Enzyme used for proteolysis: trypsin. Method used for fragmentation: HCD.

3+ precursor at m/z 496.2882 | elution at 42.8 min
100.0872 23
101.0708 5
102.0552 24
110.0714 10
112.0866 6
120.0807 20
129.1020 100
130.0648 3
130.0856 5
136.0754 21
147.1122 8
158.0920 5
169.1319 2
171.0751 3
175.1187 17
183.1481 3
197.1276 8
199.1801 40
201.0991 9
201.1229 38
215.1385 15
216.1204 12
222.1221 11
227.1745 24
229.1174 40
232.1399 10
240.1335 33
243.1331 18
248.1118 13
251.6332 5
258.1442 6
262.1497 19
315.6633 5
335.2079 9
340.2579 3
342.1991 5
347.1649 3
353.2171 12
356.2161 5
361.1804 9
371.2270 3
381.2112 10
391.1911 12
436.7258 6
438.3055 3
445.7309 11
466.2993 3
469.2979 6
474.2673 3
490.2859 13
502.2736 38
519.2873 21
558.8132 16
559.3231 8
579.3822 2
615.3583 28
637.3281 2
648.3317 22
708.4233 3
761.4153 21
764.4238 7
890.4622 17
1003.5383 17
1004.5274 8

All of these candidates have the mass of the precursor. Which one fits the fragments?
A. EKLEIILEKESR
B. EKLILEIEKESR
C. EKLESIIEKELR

EKLILEIEKESR, option B. Matching b and y ions: 11 for A, 15 for B and 5 for C.

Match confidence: firm, 99%
Annotated peaks:
175.12,y1+
262.15,y2+
391.19,y3+
519.29,y4+
648.33,y5+
761.42,y6+
381.21,y6++
890.46,y7+
445.73,y7++
1003.54,y8+
502.27,y8++
558.81,y9++
615.36,y10++
258.14,b2+
371.23,b3+
158.09,y1-NH3+
251.63,y4-NH3++
315.66,y5-H2O++
436.73,y7-H2O++
240.13,b2-H2O+
353.22,b3-H2O+
466.30,b4-H2O+
579.38,b5-H2O+
708.42,b6-H2O+
102.06,a1+
490.29,precursor-H2O+++
199.18,int LI-CO
215.14,int LE-CO
227.17,int LI
243.13,int LE
340.26,int LIL
356.22,int ILE
469.30,int LILE
112.09,R-NH3 immonium